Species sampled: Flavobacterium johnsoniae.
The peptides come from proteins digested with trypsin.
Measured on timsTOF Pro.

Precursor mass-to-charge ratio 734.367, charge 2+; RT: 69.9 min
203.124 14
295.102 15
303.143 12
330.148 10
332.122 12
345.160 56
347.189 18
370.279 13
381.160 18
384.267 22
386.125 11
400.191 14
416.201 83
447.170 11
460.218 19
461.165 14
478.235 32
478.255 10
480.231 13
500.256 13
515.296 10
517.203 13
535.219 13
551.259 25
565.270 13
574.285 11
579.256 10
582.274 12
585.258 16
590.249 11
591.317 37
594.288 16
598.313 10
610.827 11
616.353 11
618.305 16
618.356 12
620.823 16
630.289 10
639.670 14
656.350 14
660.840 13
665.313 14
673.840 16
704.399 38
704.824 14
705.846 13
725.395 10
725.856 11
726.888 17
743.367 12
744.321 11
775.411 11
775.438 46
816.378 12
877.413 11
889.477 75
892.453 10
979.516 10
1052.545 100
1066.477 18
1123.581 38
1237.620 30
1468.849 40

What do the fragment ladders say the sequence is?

The precursor, m/z 734.367 with charge state 2+, has neutral mass 1466.719 Da.

The y ladder begins at 19.018 (water plus a proton) and is read from the C-terminus:
y(n) 347.189: +328.171 = residues not identified by this step
y(n) 478.235: +131.046 = M
y(n) 591.317: +113.082 = L/I
y(n) 704.399: +113.082 = L/I
y(n) 775.438: +71.039 = A
y(n) 889.477: +114.039 = N
y(n) 1052.545: +163.068 = Y
y(n) 1123.581: +71.036 = A
y(n) 1237.620: +114.039 = N
What is left from the last y ion to MH+: 230.11 = a gap consistent with E + T, or M + V

b ions in order from the N-terminus, measured from a proton (1.007):
b(n) 345.160: +344.153 = residues not identified by this step
b(n) 416.201: +71.041 = A
b(n) 579.256: +163.055 = Y
b(n) 877.413: +298.157 = residues not identified by this step

What the steps support is [230.11]NAYNALLM[328.171]; they leave the rest open. I and L are not distinguished.

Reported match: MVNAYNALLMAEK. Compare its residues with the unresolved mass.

Gap 230.11 -> MV (230.109)
Gap 328.171 -> AEK (328.175)
Whole peptide: calculated 1466.726 Da, measured 1466.719.

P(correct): 0.99
Matched peaks: y9 = 1052.545; b4 = 416.201; y8 = 889.477; b3 = 345.160; y7 = 775.438; y10 = 1123.581; y6 = 704.399; y5 = 591.317; y4 = 478.235; y11 = 1237.620; y4-H2O = 460.218; y3 = 347.189; a2 = 203.124; y5-NH3 = 574.285; p-NH3 2+ = 725.856; b8 = 877.413; b5 = 579.256